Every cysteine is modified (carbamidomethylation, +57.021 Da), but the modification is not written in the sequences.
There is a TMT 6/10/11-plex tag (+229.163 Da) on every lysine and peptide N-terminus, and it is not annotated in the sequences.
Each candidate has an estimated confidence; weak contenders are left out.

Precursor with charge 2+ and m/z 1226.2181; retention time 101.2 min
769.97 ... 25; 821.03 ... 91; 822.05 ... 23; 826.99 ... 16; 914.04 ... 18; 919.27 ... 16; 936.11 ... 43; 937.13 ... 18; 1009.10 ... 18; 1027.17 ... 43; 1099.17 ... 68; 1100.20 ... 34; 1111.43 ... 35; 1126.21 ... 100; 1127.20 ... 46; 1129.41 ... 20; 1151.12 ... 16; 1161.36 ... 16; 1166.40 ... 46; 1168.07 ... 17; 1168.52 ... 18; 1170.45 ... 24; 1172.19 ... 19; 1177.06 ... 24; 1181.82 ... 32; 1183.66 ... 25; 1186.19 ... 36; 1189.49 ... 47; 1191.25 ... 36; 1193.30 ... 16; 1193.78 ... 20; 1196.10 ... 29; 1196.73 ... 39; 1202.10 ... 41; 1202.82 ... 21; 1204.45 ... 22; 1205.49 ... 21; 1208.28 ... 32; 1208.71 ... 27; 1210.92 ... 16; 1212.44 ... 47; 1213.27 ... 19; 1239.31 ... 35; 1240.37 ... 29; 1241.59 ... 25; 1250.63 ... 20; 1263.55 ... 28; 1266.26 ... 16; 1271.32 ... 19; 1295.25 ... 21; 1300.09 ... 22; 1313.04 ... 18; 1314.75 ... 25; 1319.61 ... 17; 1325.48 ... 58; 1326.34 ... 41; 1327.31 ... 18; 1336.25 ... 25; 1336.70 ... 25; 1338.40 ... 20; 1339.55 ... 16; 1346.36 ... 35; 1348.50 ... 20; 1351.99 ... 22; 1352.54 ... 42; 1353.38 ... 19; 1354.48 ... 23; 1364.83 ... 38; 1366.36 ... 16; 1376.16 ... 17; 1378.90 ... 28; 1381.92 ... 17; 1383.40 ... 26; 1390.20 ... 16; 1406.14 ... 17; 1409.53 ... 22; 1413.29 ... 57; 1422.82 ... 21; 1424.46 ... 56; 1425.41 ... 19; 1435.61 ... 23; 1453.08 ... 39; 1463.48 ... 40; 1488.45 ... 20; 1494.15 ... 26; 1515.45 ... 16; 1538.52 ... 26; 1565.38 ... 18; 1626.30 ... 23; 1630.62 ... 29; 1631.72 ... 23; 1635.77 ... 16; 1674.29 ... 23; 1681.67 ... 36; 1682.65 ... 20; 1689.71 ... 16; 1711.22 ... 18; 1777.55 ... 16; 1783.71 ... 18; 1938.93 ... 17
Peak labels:
y6: 821.03
y7: 936.11
y8: 1099.17
y9: 1212.44
y10: 1325.48
y11: 1424.46
y14: 1681.67
b5: 769.97
b6: 826.99
b7: 914.04
b8: 1027.17
b9: 1126.21
b10: 1239.31
b11: 1352.54
b12: 1515.45
b13: 1630.62
b14: 1777.55
b8-H2O: 1009.10
y6 iso1: 822.05
y7 iso1: 937.13
y8 iso1: 1100.20
b9 iso1: 1127.20
y9 iso1: 1213.27
b10 iso1: 1240.37
y10 iso1: 1326.34
b11 iso1: 1353.38
y11 iso1: 1425.41
b13 iso1: 1631.72
y14 iso1: 1682.65
Sequence: LAVQEGSLVLLYDFGAGLK (0.99)
Modified residues: only the fixed ones; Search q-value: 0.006; Protein match: Laminin subunit alpha-5 (LAMA5, O15230); Taxon: Homo sapiens; Observed mass: 2450.422 Da; Termini: one end was not made by the enzyme

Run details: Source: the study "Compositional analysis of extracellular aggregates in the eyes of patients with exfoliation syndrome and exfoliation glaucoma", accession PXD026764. The sample was taken from Homo sapiens. Digestion: trypsin. For these measurements the instrument was Orbitrap Fusion and fragmentation was done by CID. The fragment scans are low resolution (about ±0.5 m/z).